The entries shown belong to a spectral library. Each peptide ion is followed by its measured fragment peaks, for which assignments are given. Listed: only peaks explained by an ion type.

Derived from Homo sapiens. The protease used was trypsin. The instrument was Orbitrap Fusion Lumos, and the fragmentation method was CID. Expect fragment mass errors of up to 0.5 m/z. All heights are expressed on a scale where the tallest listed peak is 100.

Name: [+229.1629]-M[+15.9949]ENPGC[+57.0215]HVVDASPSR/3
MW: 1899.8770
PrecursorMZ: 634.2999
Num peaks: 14
446.3 7 y4
484.6 24 y9²⁺
517.3 57 y5
518.4 23 y5 13C
536.6 93 b7²⁺
586.2 100 b8²⁺
620.4 14 b3
621.5 7 b3 13C
693.3 58 b10²⁺
731.5 74 y7
830.6 26 y8
934.5 17 b6
935.5 11 b6 13C
967.6 6 y9
Probability correct: 0.99